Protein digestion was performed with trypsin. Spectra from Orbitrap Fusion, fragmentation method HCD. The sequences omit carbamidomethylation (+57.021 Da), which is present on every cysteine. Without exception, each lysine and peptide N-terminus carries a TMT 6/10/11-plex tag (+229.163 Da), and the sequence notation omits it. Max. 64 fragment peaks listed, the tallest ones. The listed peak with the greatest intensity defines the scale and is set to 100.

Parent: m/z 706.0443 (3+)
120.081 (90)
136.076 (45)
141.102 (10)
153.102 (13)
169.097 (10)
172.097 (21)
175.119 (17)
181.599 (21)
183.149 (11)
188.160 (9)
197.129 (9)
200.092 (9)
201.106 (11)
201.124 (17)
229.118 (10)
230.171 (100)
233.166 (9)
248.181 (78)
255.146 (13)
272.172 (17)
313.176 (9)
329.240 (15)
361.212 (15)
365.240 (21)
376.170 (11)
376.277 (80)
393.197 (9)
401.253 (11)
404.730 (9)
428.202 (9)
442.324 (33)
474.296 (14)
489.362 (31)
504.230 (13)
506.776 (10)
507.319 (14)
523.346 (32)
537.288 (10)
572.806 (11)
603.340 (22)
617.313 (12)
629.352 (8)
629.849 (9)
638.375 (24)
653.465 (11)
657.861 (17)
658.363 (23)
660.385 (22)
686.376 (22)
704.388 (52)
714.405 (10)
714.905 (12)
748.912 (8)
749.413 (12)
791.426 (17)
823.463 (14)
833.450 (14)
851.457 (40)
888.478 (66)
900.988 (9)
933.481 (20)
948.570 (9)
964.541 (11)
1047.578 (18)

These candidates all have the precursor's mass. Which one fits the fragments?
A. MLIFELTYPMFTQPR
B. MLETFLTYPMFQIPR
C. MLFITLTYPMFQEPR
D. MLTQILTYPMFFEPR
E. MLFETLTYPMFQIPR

Answer: B

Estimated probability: 0.99
Assignments:
  230.171 whole tag
  120.081 imm(F)
  888.478 y7
  704.388 b4
  136.076 imm(Y)
  851.457 b5
  686.376 b4-H2O
  660.385 y5
  603.340 b3
  1047.578 b7-H2O
  175.119 y1
  272.172 y2
  791.426 y6
  361.212 b1
  474.296 b2
  823.463 a5
  833.450 b5-H2O
  255.146 y2-NH3
  504.230 internal PMFQ
  617.313 internal PMFQI
  964.541 b6
  376.170 internal PMF